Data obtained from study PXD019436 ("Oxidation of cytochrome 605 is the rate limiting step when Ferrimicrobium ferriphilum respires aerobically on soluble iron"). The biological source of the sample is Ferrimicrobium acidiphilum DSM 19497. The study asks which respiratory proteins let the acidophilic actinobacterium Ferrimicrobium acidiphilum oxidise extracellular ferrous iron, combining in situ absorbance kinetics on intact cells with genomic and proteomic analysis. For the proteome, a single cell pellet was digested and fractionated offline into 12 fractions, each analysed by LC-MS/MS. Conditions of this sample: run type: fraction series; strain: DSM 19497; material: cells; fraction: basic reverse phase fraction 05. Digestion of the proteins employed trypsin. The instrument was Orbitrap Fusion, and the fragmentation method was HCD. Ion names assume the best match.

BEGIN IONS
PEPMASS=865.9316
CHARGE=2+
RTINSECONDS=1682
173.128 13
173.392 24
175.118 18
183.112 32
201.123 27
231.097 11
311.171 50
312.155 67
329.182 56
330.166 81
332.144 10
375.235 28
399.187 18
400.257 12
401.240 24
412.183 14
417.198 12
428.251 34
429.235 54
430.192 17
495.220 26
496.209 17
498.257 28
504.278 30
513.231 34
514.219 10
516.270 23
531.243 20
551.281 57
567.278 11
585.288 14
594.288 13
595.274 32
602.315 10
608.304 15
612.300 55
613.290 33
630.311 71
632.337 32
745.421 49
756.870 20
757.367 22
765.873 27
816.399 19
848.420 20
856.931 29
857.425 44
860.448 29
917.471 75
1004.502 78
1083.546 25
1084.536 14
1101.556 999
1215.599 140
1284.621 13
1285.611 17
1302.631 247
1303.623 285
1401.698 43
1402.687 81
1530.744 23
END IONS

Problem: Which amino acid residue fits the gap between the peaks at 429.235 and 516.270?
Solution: Peak-to-peak difference 87.035; matches serine (S), residue mass 87.032.

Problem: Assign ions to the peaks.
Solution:
  175.118 y1+ +R
  375.235 y3+ +SI
  504.278 y4+ +E
  632.337 y5+ +Q
  745.421 y6+ +L
  860.448 y7+ +D
  917.471 y8+ +G
  1004.502 y9+ +S
  1101.556 y10+ +P
  551.281 y10++
  1215.599 y11+ +N
  608.304 y11++
  1302.631 y12+ +S
  1401.698 y13+ +V
  1530.744 y14+ +Q(deam)
  765.873 y14++
  816.399 y15++ +T
  201.123 b2+ +VT
  330.166 b3+ +Q(deam)
  429.235 b4+ +V
  516.270 b5+ +S
  630.311 b6+ +N
  1083.546 y10-H2O+
  1084.536 y10-NH3+
  1284.621 y12-H2O+
  1285.611 y12-NH3+
  756.870 y14-H2O++
  757.367 y14-NH3++
  183.112 b2-H2O+
  312.155 b3-H2O+
  498.257 b5-H2O+
  612.300 b6-H2O+
  613.290 b6-NH3+
  173.128 a2+
  401.240 a4+
  602.315 a6+
  856.931 prec-H2O++
  857.425 prec-NH3++
  231.097 internal TQ(deam)
  417.198 internal TQ(deam)VS
  430.192 internal Q(deam)VSN

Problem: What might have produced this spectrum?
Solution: VTQ(deam)VSNPSGDLQESIR, probability 0.85

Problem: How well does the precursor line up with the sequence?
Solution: Calc. m/z 865.9314, error +0.2 ppm.